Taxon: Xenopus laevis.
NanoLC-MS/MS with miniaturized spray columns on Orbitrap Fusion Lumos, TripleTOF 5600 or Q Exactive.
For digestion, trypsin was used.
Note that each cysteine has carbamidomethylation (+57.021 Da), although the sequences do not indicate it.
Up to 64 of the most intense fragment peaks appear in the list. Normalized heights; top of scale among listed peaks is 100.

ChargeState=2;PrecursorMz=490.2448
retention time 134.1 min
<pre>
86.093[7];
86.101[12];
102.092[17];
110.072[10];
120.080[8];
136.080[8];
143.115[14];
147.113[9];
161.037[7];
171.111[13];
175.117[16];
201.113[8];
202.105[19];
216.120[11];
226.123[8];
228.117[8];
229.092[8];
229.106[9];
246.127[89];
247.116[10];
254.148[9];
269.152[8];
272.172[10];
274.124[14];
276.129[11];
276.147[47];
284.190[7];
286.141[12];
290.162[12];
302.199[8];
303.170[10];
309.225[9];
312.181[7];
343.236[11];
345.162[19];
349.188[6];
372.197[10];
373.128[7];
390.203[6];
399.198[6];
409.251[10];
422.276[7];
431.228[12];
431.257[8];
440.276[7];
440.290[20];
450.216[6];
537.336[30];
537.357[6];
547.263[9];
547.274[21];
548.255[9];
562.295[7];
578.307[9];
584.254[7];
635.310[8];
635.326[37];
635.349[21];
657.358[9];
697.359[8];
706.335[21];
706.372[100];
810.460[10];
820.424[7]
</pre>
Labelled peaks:
ion	m/z
immonium F	120.080
y1	175.117
y4++	216.120
a2	246.127
b2	274.124
y2-NH3	286.141
y2	303.170
b3	345.162
y4	431.228
y5	578.307
y6	635.326
y7	706.372
Top candidate: CLAGFAGQR
Conf.: 0.99
Modifications: only the fixed ones
Elemental formula: C41H66N14O12S
Calculated monoisotopic mass: 978.4705 Da
Error: +4.6 ppm
Cleavages seen: 6 of 8
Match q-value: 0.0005
Measured neutral mass: 978.475 Da
Stretches of unproven order: C1-L2, A6-G7